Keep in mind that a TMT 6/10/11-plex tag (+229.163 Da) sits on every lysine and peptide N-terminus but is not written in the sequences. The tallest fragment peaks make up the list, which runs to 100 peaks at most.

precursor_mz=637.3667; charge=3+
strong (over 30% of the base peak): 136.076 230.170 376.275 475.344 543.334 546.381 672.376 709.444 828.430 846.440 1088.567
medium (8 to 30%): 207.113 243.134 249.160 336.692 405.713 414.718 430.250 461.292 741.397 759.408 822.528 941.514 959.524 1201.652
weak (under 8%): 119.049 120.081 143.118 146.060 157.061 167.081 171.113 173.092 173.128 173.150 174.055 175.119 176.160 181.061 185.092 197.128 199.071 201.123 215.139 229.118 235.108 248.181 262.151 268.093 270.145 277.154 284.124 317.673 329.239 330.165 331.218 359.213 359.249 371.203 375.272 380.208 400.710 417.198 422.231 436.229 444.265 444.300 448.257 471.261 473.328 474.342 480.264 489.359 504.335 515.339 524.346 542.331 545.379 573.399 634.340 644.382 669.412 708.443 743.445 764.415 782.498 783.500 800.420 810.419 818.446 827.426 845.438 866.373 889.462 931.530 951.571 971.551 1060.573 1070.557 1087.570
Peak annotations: y1 (376.275); y2 (475.344); y3 (546.381); y4 (709.444); y5 (822.528); y6 (951.571); b1 (359.213); b2 (430.250); b3 (543.334); b4 (672.376); b5 (759.408); b6 (846.440); b7 (959.524); b8 (1088.567); b9 (1201.652); y1-NH3 (359.249); b5-H2O (741.397); b6-H2O (828.430); b7-H2O (941.514); b8-H2O (1070.557); a1 (331.218); a3 (515.339); a4 (644.382); a6 (818.446); a7 (931.530); a8 (1060.573); internal AV-CO (143.118); internal AV (171.113); internal SL-CO (173.128); internal SL (201.123); internal YA-CO (207.113); internal LE-CO (215.139); internal YA (235.108); internal LE (243.134); internal LY-CO (249.160); internal LY (277.154); internal LES (330.165); internal LESS (417.198); Y immonium (136.076); tag ion (230.170)
Ranked matches:
1. EALESSLELYAVK	99%
PTMs: only the fixed ones; Theoretical neutral mass: 1909.0814 Da; Mass error: -1.6 ppm; Share of listed intensity explained: 78%; Bond coverage: 12 of 12; Protein: Titin (TTN, A0A5F5PKC5); Organism: Equus caballus

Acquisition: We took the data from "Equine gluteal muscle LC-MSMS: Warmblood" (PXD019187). Species of origin: Equus caballus. Sample conditions: strain: Warmblood; material: gluteus medius muscle; mixed groups: myofibrillar myopathy and control horses in one TMT10 set; extract: RIPA buffer protein extract, tryptic peptides. Digested with trypsin. Acquisition instrument: Q Exactive HF.